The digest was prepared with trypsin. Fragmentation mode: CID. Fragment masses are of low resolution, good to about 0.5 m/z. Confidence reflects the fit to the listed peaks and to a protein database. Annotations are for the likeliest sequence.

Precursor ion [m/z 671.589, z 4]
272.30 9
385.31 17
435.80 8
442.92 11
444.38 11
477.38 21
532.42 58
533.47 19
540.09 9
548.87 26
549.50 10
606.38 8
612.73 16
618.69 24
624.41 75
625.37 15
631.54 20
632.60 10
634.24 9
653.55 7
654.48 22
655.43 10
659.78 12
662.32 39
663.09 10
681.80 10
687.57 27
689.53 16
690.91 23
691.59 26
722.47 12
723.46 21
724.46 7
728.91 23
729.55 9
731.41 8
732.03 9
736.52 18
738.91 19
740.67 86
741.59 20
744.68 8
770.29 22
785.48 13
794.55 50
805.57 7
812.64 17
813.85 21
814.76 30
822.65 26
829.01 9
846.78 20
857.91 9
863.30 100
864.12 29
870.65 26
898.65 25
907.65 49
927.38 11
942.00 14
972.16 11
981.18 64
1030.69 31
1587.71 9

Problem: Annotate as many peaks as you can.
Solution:
* 477.38 = y4
* 624.41 = y5 +F
* 723.46 = y6 +V
* 870.65 = y7 +F
* 435.80 = y7^2+
* 548.87 = y9^2+ +PE
* 814.76 = y13^2+
* 857.91 = y14^2+ +S
* 691.59 = y17^3+ +EVE
* 272.30 = b3 +VTA
* 728.91 = b13^2+
* 1587.71 = b14 +M
* 794.55 = b14^2+
* 907.65 = b16^2+ +PE
* 981.18 = b17^2+ +F
* 1030.69 = b18^2+ +V
* 606.38 = y5-18
* 805.57 = y13-18^2+
* 785.48 = b14-18^2+
* 898.65 = b16-18^2+
* 812.64 = a8
* 822.65 = b8-18 or y21-18^3+
* 972.16 = y16^2+ or b17-18^2+
* 625.37 = y5 isotope

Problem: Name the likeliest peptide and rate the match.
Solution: VTANLIEVESDREMPEFVFTQTK - near certain, 99%

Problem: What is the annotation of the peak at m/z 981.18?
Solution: For m/z 981.18, the assignment is b17^2+: the first 17 residues (VTANLIEVESDREMPEF), charge 2+.

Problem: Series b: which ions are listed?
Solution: b3, b13, b14, b16, b17 and b18.

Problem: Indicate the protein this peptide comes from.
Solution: Transglutaminase-like domain-containing protein (A0A8W8ILL9), residues 1143 to 1165; number of other genes with the same peptide: 1.